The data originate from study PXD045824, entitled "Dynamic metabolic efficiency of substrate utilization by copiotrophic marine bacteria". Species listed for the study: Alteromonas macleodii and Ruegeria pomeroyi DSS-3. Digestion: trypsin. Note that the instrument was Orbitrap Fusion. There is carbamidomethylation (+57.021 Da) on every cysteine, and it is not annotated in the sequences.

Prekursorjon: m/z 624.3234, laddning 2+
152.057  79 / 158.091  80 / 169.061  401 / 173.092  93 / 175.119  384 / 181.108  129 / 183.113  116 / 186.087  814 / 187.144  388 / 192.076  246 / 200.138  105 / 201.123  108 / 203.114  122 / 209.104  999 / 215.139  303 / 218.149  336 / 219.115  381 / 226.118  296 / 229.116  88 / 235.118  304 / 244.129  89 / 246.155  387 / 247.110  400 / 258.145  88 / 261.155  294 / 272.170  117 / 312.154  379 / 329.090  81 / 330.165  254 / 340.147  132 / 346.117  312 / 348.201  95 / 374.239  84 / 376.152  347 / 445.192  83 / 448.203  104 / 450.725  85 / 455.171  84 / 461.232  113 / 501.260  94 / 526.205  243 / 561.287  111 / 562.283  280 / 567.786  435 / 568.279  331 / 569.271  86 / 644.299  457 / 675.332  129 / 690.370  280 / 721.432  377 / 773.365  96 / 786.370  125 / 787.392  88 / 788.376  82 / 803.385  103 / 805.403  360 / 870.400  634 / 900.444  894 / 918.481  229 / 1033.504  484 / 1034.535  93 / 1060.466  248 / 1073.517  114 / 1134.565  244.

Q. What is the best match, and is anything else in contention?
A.
1. ITDLDKTAENK - 90%

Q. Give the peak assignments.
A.
- 187.14: a2
- 215.14: b2
- 244.13: y2-NH3
- 261.16: y2
- 312.15: b3-H2O
- 330.17: b3
- 445.19: internal-TDLD
- 461.23: y4
- 562.28: y5
- 567.79: y10^2+
- 690.37: y6
- 787.39: y7-H2O
- 788.38: y7-NH3
- 805.40: y7
- 918.48: y8
- 1033.50: y9
- 1134.57: y10
Likely also present: GQCPQNLDDAK, 2+, precursor 623.28. Ions: b2 186.09, y2 218.15, b3 346.12, y4 448.20, y5 561.29, y6 675.33, y7 803.39, y8 900.44, y9 1060.47